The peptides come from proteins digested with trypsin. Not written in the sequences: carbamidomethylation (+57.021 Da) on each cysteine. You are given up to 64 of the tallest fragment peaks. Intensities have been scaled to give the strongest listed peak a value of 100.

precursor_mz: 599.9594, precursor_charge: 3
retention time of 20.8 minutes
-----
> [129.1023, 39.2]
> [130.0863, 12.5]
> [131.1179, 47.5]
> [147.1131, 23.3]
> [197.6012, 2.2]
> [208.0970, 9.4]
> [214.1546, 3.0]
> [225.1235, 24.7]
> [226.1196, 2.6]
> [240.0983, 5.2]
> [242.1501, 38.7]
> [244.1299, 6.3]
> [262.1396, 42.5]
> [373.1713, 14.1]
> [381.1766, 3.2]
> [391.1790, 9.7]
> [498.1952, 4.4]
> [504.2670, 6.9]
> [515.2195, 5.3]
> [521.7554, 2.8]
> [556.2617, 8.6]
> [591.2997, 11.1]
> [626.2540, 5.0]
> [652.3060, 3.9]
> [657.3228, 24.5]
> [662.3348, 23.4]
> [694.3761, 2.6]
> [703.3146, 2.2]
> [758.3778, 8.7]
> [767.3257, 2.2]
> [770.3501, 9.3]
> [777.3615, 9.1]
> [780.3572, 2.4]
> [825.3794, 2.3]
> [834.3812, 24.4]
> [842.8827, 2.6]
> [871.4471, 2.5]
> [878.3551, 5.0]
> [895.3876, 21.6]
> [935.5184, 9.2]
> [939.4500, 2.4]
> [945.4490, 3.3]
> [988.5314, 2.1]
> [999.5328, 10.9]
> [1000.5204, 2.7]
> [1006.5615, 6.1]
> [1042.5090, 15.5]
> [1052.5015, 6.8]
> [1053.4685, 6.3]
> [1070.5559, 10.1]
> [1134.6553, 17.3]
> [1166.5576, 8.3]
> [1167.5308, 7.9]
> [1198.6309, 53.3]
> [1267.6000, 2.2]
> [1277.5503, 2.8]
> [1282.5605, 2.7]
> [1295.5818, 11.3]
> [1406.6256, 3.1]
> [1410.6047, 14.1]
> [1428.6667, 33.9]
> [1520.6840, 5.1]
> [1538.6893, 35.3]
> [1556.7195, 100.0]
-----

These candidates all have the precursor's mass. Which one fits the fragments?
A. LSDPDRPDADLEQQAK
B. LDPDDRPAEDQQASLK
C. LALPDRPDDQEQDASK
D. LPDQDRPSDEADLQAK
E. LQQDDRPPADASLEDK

Candidate E: LQQDDRPPADASLEDK. A count of matched b and y ions gives 2 for A, 3 for B, 2 for C, 2 for D and 15 for E.

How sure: 0.99
Fragment annotation: 129.1023 is y1-H2O; 130.0863 is y1-NH3; 147.1131 is y1; 214.1546 is a2; 225.1235 is b2-NH3; 242.1501 is b2; 244.1299 is y2-H2O; 262.1396 is y2; 373.1713 is y3-H2O; 381.1766 is PPAD internal; 391.1790 is y3; 504.2670 is y4; 515.2195 is QDDR internal; 521.7554 is y10^2; 591.2997 is y5; 657.3228 is y12^2; 662.3348 is y6; 770.3501 is y14-NH3^2; 777.3615 is y7; 834.3812 is y15-NH3^2; 842.8827 is y15^2; 945.4490 is y9; 1042.5090 is y10; 1428.6667 is y13; 1556.7195 is y14